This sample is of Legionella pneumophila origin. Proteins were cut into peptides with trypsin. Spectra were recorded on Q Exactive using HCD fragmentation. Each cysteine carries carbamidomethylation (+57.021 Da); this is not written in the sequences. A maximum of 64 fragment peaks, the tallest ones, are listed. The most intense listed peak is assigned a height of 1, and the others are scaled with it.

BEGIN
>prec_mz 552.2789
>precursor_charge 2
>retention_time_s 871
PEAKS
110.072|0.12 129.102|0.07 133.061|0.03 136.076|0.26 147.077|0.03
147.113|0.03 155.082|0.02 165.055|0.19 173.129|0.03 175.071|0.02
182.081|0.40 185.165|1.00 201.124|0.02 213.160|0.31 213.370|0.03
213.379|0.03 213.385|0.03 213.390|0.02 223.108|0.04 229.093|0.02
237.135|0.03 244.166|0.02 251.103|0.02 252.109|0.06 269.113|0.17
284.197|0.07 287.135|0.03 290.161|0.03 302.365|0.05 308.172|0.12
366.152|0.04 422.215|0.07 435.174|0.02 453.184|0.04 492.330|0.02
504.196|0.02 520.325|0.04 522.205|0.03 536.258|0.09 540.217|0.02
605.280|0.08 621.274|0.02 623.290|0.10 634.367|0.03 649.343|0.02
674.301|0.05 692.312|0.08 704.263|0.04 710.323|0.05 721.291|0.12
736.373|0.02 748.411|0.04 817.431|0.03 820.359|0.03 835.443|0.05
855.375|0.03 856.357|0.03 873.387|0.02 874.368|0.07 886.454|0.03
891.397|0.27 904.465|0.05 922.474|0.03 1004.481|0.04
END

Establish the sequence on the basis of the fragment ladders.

Precursor at m/z 552.2789 and 2+, hence neutral mass 1102.543 Da.

y series, read from the C-terminus, beginning at water plus a proton (19.018):
y1 182.081: +163.063 = Y
y2 269.113: +87.032 = S
y(n) 721.291: +452.178 = a gap, left open
y(n) 820.359: +99.068 = V
y(n) 891.397: +71.038 = A
y(n) 1004.481: +113.084 = L/I
From the final y ion to the full peptide (MH+): 99.07 = V

Beginning at a proton (1.007), read the b ions from the N-terminus:
b2 213.160: +212.153 = possibly L/I + V
b3 284.197: +71.037 = A
b5 520.325: +236.128 = possibly H + V
b6 634.367: +114.042 = N
b7 748.411: +114.044 = N
b8 835.443: +87.032 = S
b9 922.474: +87.031 = S
Last b ion to MH+ minus water: 163.07 = Y

Given the precursor mass, the b ion at 520.325 and the y ion at 721.291 break bonds that are 137.06 apart: H

The matching sequence is VIAVHNNSSY, which has a calculated mass of 1102.541 Da. The steps do not tell L from I, so the letters chosen there are not shown by the ladders.

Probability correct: 99%
Peak annotations: [(182.081, "y1"), (269.113, "y2"), (721.291, "y6"), (820.359, "y7"), (891.397, "y8"), (1004.481, "y9"), (213.160, "b2"), (284.197, "b3"), (520.325, "b5"), (634.367, "b6"), (748.411, "b7"), (835.443, "b8"), (922.474, "b9"), (251.103, "y2-H2O"), (704.263, "y6-NH3"), (873.387, "y8-H2O"), (874.368, "y8-NH3"), (817.431, "b8-H2O"), (904.465, "b9-H2O"), (185.165, "a2"), (492.330, "a5"), (147.077, "internal SS-CO"), (175.071, "internal SS"), (229.093, "internal NN"), (237.135, "internal VH"), (252.109, "internal HN"), (308.172, "internal AVH"), (366.152, "internal HNN"), (422.215, "internal AVHN"), (453.184, "internal HNNS"), (110.072, "H immonium"), (136.076, "Y immonium")]